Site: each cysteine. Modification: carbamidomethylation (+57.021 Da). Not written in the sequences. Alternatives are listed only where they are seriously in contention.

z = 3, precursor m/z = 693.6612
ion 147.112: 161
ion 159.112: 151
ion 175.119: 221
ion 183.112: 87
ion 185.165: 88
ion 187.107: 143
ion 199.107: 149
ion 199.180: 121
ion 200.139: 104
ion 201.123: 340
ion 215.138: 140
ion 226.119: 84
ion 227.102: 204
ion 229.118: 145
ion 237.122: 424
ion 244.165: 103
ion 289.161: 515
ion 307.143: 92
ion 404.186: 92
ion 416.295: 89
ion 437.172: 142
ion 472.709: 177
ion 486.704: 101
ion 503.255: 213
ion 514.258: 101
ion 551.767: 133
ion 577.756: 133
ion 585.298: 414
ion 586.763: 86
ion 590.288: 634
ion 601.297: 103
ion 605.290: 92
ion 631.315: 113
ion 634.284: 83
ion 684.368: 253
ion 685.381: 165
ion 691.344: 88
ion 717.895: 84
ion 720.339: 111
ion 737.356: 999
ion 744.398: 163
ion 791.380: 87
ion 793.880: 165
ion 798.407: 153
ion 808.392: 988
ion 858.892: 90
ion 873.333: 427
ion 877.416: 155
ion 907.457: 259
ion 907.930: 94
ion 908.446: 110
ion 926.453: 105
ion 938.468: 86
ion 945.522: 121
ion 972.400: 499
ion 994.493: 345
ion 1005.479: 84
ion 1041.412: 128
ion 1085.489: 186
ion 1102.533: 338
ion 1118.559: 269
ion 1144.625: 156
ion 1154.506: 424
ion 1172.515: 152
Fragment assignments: y1+ +R = 175.119, y2+ +N = 289.161, y3+ +D = 404.186, y4+ +V = 503.255, y5+ +S = 590.288, y6+ +F = 737.356, y7+ +A = 808.392, y8+ +V = 907.457, y9+ +S = 994.493, b7+ = 873.333, b7++ = 437.172, b8+ +V = 972.400, b8++ = 486.704, b9+ +L = 1085.489, b10+ +S = 1172.515, b10++ = 586.763, b10-H2O+ = 1154.506, b10-H2O++ = 577.756, int(SV-CO) = 159.112, int(LS-H2O) = 183.112, int(SV) = 187.107, int(LS) = 201.123
Putative peptide: FEDHTQDVLSVAFSVDNR - high, 99%
Molecular formula: C90H135N25O32; Precursor error: -4.2 ppm; Cleavages seen: 11 of 17; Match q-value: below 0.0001; Protein: Small ribosomal subunit protein RACK1 (100117752, A0A7M7QRJ8)

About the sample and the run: Organism: Nasonia vitripennis. Enzymatic digestion was performed using trypsin. Source instrument: Q Exactive HF.